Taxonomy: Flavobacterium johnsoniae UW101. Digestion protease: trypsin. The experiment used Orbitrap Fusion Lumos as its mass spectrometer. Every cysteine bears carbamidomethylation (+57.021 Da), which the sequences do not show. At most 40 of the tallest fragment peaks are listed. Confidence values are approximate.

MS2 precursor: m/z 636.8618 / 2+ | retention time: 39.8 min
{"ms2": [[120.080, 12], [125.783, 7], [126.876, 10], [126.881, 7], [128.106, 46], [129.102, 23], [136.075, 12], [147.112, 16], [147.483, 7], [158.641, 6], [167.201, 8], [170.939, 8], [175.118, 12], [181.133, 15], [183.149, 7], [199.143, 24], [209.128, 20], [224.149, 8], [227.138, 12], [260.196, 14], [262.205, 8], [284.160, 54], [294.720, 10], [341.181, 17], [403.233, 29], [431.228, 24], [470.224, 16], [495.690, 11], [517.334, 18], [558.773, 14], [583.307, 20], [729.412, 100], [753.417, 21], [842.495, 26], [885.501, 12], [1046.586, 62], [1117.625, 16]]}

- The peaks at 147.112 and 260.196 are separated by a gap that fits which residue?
  Subtraction gives 113.084, which matches the residue mass of leucine or isoleucine (L/I) (113.084).

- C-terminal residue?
  Lysine (K).

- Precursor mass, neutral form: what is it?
  With 1.00728 as the proton mass, (m/z − 1.00728) × 2 = 1271.709 Da.

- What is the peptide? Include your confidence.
  #1 (ac)-LAGFIPDKEIK, probability 85%

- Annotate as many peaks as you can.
  120.080 → immonium F
128.106 → a(1)
129.102 → y(1)-H2O
147.112 → y(1)
199.143 → a(2)
209.128 → b(2)-H2O
227.138 → b(2)
260.196 → y(2)
284.160 → b(3)
341.181 → int PDK
403.233 → a(4)
431.228 → b(4)
470.224 → int PDKE
517.334 → y(4)
583.307 → int PDKEI
729.412 → y(6)
842.495 → y(7)
1046.586 → y(9)
1117.625 → y(10)

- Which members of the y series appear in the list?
  y1, y2, y4, y6, y7, y9 and y10.

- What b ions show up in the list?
  b2, b3 and b4.

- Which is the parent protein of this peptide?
  Polysaccharide biosynthesis protein CapD (Fjoh_0328, A5FN62), residues 517 to 527.

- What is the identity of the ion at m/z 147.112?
  That's y(1) at m/z 147.112, in other words the last residue (K), charge 1+.